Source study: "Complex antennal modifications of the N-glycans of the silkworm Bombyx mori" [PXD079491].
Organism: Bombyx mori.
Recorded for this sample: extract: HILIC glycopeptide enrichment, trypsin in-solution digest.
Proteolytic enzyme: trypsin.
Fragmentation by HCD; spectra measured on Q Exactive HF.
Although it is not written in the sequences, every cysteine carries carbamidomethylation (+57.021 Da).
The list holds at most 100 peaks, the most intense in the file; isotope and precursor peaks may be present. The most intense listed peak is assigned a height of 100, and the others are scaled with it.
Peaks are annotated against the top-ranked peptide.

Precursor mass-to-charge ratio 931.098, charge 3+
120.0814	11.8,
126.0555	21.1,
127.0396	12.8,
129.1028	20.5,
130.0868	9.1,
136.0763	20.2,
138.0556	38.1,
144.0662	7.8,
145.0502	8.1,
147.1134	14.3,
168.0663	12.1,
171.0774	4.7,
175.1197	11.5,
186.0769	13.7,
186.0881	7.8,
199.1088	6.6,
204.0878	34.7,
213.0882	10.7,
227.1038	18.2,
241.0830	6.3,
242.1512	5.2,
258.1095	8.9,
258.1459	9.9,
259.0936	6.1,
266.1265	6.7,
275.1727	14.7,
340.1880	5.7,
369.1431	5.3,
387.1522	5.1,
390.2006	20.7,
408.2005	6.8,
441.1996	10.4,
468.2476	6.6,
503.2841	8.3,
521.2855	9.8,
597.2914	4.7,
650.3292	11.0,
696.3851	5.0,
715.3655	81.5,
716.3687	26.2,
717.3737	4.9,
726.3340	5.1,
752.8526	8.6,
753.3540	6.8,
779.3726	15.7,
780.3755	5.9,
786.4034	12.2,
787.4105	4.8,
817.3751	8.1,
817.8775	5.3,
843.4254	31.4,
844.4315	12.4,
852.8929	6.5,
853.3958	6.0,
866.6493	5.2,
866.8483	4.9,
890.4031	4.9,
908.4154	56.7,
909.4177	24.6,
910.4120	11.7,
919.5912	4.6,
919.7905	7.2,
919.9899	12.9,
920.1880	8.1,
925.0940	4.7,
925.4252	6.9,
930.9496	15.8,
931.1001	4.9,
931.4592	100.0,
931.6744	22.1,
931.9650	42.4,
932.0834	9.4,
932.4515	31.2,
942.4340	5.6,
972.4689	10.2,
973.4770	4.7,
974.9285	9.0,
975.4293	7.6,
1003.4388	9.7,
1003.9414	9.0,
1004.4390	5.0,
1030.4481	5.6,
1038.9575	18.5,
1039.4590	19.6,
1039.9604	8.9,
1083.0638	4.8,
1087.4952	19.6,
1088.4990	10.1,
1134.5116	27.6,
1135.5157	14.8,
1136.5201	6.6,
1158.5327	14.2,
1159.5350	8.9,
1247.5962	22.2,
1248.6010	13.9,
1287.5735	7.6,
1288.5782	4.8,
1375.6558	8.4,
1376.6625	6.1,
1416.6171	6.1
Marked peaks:
- 129.1028: y1-H2O
- 130.0868: y1-NH3
- 147.1134: y1
- 199.1088: internal EP-CO
- 213.0882: internal PD
- 227.1038: internal EP
- 241.0830: internal EE-H2O
- 242.1512: internal IQ
- 258.1095: internal QE
- 258.1459: y2-NH3
- 259.0936: internal EE
- 266.1265: b2
- 275.1727: y2
- 340.1880: internal PEI
- 369.1431: internal QEE-H2O
- 387.1522: internal QEE
- 390.2006: y3
- 408.2005: b4
- 441.1996: internal PDID
- 468.2476: internal PEIQ
- 503.2841: y4
- 521.2855: b5
- 597.2914: internal PEIQE
- 650.3292: b6
- 715.3655: y6
- 716.3687: y6 13C
- 717.3737: y6 13C2
- 726.3340: internal PEIQEE
- 752.8526: b13++
- 753.3540: b13++ 13C
- 779.3726: b7
- 780.3755: b7 13C
- 786.4034: y7
- 787.4105: y7 13C
- 817.3751: b14++
- 817.8775: b14++ 13C
- 843.4254: y8
- 844.4315: y8 13C
- 852.8929: b15++
- 853.3958: b15++ 13C
- 890.4031: b8-H2O
- 908.4154: b8
- 909.4177: b8 13C
- 925.0940: parent-H2O+++
- 925.4252: parent-H2O+++ 13C
- 931.1001: parent+++
- 942.4340: y17++
- 972.4689: y9
- 973.4770: y9 13C
- 974.9285: b17++
- 975.4293: b17++ 13C
- 1003.4388: b18++
- 1003.9414: b18++ 13C
- 1004.4390: b18++ 13C2
- 1038.9575: b19++
- 1039.4590: b19++ 13C
- 1039.9604: b19++ 13C2
- 1087.4952: y10
- 1088.4990: y10 13C
- 1134.5116: b10
- 1135.5157: b10 13C
- 1136.5201: b10 13C2
- 1158.5327: y11
- 1159.5350: y11 13C
- 1247.5962: b11
- 1248.6010: b11 13C
- 1287.5735: y12
- 1288.5782: y12 13C
- 1375.6558: b12
- 1376.6625: b12 13C
- 1416.6171: y13
Proposed sequence: HQAALEEEPEIQEEADEGAPDIDQK - 99%
PTMs: none; Elemental formula: C116H179N31O49; Monoisotopic mass: 2790.2468 Da; Intensity explained: 63%; Bond coverage: 20 of 24; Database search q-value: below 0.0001; Order not fixed by the main ion series: H1-Q2, P9-E10, P20-D21